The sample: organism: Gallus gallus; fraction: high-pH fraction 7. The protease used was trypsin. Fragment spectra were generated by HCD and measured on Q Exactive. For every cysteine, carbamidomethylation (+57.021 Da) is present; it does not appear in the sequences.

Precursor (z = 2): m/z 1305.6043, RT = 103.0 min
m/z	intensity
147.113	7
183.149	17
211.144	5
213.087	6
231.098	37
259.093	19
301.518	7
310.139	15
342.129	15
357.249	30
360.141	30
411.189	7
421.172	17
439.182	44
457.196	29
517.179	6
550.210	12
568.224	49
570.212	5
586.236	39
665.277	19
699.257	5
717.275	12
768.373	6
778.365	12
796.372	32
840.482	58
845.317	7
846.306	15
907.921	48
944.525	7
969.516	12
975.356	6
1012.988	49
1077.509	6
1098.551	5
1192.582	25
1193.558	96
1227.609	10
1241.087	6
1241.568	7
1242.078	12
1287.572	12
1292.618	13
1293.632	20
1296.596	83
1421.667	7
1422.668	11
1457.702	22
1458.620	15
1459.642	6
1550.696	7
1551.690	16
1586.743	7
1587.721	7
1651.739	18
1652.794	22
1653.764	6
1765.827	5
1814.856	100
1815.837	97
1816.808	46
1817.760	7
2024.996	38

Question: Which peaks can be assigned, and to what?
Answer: y1+ +K = 147.113 | y3+ +PI = 357.249 | y7+ = 840.482 | y8+ +E = 969.516 | y10+ +EE = 1227.609 | y12+ +TE = 1457.702 | y13+ +E = 1586.743 | y15+ +PM = 1814.856 | y15++ = 907.921 | y17+ +PL = 2024.996 | y17++ = 1012.988 | y18++ +E = 1077.509 | y21++ +PTE = 1241.087 | b4+ = 457.196 | b5+ +E = 586.236 | b7+ +PL = 796.372 | b3-H2O+ = 310.139 | b4-H2O+ = 439.182 | b5-H2O+ = 568.224 | b6-H2O+ = 665.277 | b7-H2O+ = 778.365 | a7+ = 768.373 | prec-H2O++ = 1296.596 | PL-CO internal = 183.149 | PL internal = 211.144 | TE-H2O internal = 213.087 | TE internal = 231.098 | EE internal = 259.093 | TEE-H2O internal = 342.129 | TEE internal = 360.141 | EEEE internal = 517.179 | PMETEE internal = 717.275

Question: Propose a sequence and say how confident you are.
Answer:
* EPTEEPLPMETEEEEPKEEPIK (99%)

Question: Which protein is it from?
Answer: Transcription elongation regulator 1 (TCERG1, A0A8V0YLI3, Gallus gallus), residues 394 to 415.

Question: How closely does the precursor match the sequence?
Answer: The computed m/z is 1305.6044; the error is therefore -0.1 ppm.

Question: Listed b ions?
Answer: b4, b5 and b7.